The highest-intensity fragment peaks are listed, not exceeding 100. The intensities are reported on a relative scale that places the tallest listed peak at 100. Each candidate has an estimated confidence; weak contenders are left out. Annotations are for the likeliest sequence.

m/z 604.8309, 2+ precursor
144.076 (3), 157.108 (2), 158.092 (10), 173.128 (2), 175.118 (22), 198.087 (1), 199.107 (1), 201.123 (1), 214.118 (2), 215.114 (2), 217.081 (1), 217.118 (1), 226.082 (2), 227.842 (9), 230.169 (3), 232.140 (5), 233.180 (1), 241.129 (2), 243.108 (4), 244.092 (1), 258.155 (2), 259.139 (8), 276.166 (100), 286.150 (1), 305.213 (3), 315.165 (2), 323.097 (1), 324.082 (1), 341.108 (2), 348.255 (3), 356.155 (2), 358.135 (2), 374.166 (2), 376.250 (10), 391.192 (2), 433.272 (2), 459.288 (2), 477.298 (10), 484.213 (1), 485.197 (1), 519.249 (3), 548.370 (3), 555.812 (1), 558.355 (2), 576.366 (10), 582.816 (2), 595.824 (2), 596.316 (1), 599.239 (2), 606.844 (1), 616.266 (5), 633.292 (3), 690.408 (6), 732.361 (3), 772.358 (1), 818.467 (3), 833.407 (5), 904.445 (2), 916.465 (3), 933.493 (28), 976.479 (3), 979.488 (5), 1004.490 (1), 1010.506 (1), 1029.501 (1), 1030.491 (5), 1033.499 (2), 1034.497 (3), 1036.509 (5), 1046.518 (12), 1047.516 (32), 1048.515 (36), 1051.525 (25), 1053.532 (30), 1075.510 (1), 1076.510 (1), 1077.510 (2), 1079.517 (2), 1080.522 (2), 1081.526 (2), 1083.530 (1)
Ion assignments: 175.118: y1; 276.166: y2; 391.192: y3; 519.249: y4; 633.292: y5; 732.361: y6; 833.407: y7; 376.250: b1; 477.298: b2; 576.366: b3; 690.408: b4; 818.467: b5; 933.493: b6; 157.108: y1-H2O; 158.092: y1-NH3; 258.155: y2-H2O; 259.139: y2-NH3; 374.166: y3-NH3; 616.266: y5-NH3; 459.288: b2-H2O; 558.355: b3-H2O; 916.465: b6-NH3; 348.255: a1; 548.370: a3; 595.824: prec-H2O++; 596.316: prec-NH3++; 173.128: int TV-CO; 201.123: int TV; 214.118: int VN; 215.114: int NQ-CO; 217.081: int DT; 243.108: int NQ; 244.092: int QD; 315.165: int TVN; 358.135: int NQD; 305.213: cleaved tag
Proposed peptide: [TMTpro]-ATVNQDTR (confidence 0.99)
Formula: C43[13C]7H86N14[15N]2O18
Theoretical neutral mass: 1207.6482 Da
Mass error: -0.8 ppm
Share of listed intensity explained: 55%
Bonds covered: 7 of 7
Species: Homo sapiens
Neutral mass: 1207.647 Da
Residues whose order the peaks leave open: none

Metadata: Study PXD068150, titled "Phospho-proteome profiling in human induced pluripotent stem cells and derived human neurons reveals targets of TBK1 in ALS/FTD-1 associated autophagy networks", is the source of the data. The sample analysed here came from Homo sapiens. Experimental condition: method: TMTpro 18-plex, Orbitrap HCD MS2. Digestion protease: trypsin. Fragmentation method: HCD.